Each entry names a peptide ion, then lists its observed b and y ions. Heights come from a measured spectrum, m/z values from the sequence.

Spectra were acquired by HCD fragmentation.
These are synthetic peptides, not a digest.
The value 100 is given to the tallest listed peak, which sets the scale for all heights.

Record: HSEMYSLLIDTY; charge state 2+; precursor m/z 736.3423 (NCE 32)
182.081 36.0 [y1]
225.098 11.0 [b2]
283.129 42.0 [y2]
354.141 8.0 [b3]
368.142 4.0 [b6++]
398.156 5.0 [y3]
424.684 5.0 [b7++]
481.226 6.0 [b8++]
485.181 12.0 [b4]
624.324 1.0 [y5]
648.245 22.0 [b5]
735.277 33.0 [b6]
848.361 87.0 [b7]
961.445 100.0 [b8]
1074.529 18.0 [b9]
1189.556 21.0 [b10]
1290.604 2.0 [b11]

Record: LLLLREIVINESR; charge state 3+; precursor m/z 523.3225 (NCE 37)
175.119 22.0 [y1]
227.175 21.0 [b2]
262.151 29.0 [y2]
391.194 3.0 [y3]
505.237 25.0 [y4]
614.854 17.0 [y10++]
618.321 28.0 [y5]
671.396 100.0 [y11++]
717.389 13.0 [y6]
727.938 38.0 [y12++]
738.487 15.0 [b6]
830.473 3.0 [y7]
851.571 9.0 [b7]
950.640 12.0 [b8]
959.516 7.0 [y8]

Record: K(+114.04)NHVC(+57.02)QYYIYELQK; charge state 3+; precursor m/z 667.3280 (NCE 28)
147.113 8.0 [y1]
275.171 11.0 [y2]
297.161 2.0 [b4++]
340.684 3.0 [y5++]
357.188 6.0 [b2]
377.177 10.0 [b5++]
388.255 21.0 [y3]
397.226 4.0 [y6++]
441.206 35.0 [b6++]
478.758 3.0 [y7++]
517.298 21.0 [y4]
522.738 45.0 [b7++]
593.315 11.0 [b4]
604.269 34.0 [b8++]
624.319 2.0 [y9++]
660.811 7.0 [b9++]
680.361 100.0 [y5]
704.334 4.0 [y10++]
742.343 3.0 [b10++]
753.346 15.0 [b5]
793.445 98.0 [y6]
806.864 5.0 [b11++]
822.398 5.0 [y12++]
881.405 33.0 [b6]
956.509 84.0 [y7]
1044.468 33.0 [b7]
1119.572 23.0 [y8]
1207.531 18.0 [b8]
1247.631 3.0 [y9]
1320.615 4.0 [b9]

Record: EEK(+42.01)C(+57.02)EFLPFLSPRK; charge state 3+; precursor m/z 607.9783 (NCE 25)
244.153 2.0 [y4++]
259.092 1.0 [b2]
400.267 4.0 [y3]
422.756 97.0 [y7++]
429.198 3.0 [b3]
433.173 3.0 [b6++]
479.298 15.0 [y8++]
487.299 14.0 [y4]
552.832 15.0 [y9++]
600.383 12.0 [y5]
617.353 30.0 [y10++]
697.368 100.0 [y11++]
718.271 7.0 [b5]
747.451 9.0 [y6]
782.421 27.0 [y12++]
844.504 65.0 [y7]
865.340 14.0 [b6]
957.588 2.0 [y8]
978.424 8.0 [b7]
1104.656 1.0 [y9]

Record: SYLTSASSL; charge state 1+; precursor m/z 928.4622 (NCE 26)
219.134 13.2 [y2]
251.103 58.5 [b2]
306.166 24.5 [y3]
364.187 77.3 [b3]
377.203 11.3 [y4]
464.235 54.7 [y5]
465.234 88.7 [b4]
552.266 35.8 [b5]
565.283 84.9 [y6]
623.304 100.0 [b6]
678.367 45.3 [y7]
710.336 62.3 [b7]
797.368 26.4 [b8]
841.430 1.9 [y8]

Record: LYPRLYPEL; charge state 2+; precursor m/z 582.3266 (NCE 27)
132.102 9.0 [y1]
277.155 14.0 [b2]
358.197 22.0 [y3]
444.253 7.0 [y7++]
452.258 2.0 [b7++]
516.779 1.0 [b8++]
521.261 2.0 [y4]
530.309 9.0 [b4]
643.393 4.0 [b5]
806.456 34.0 [b6]
887.499 100.0 [y7]
1032.551 16.0 [b8]
1050.562 4.0 [y8]

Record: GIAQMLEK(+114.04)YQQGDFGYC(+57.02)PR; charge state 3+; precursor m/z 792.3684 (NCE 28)
171.113 37.0 [b2]
175.119 7.0 [y1]
242.150 24.0 [b3]
272.172 34.0 [y2]
370.208 13.0 [b4]
400.181 5.0 [y6++]
432.202 34.0 [y3]
501.249 16.0 [b5]
595.266 21.0 [y4]
614.333 11.0 [b6]
652.287 64.0 [y5]
695.796 7.0 [y11++]
743.376 7.0 [b7]
799.356 61.0 [y6]
816.865 30.0 [y12++]
881.386 33.0 [y13++]
914.383 28.0 [y7]
937.928 40.0 [y14++]
971.404 100.0 [y8]
985.514 16.0 [b8]
1003.448 48.0 [y15++]
1067.478 11.0 [y16++]
1099.463 56.0 [y9]
1102.996 12.0 [y17++]
1148.577 9.0 [b9]
1227.521 24.0 [y10]
1276.635 7.0 [b10]
1390.584 20.0 [y11]

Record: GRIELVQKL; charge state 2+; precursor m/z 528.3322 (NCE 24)
214.130 2.0 [b2]
260.197 37.0 [y2]
334.708 6.0 [b6++]
388.255 10.0 [y3]
398.737 6.0 [b7++]
456.257 7.0 [b4]
462.785 12.0 [b8++]
487.324 3.0 [y4]
569.341 16.0 [b5]
600.408 4.0 [y5]
668.409 64.0 [b6]
796.468 100.0 [b7]
842.535 1.0 [y7]
924.562 6.0 [b8]

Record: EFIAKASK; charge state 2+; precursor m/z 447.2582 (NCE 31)
147.113 35.0 [y1]
234.145 28.0 [y2]
252.661 2.0 [y5++]
277.118 23.0 [b2]
305.182 38.0 [y3]
309.203 15.0 [y6++]
382.737 7.0 [y7++]
433.277 31.0 [y4]
504.314 100.0 [y5]
617.398 54.0 [y6]
747.404 2.0 [b7]
764.466 4.0 [y7]

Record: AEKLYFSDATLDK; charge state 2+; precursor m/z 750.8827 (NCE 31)
147.113 9.0 [y1]
201.087 9.0 [b2]
262.140 16.0 [y2]
329.182 17.0 [b3]
375.224 11.0 [y3]
442.266 60.0 [b4]
476.271 13.0 [y4]
547.309 18.0 [y5]
605.329 17.0 [b5]
650.843 49.0 [y11++]
662.336 9.0 [y6]
715.364 5.0 [y12++]
749.368 29.0 [y7]
752.398 7.0 [b6]
896.436 51.0 [y8]
954.457 4.0 [b8]
1025.494 2.0 [b9]
1059.499 100.0 [y9]
1126.542 3.0 [b10]
1172.583 49.0 [y10]
1239.626 1.0 [b11]
1300.678 6.0 [y11]
1354.652 2.0 [b12]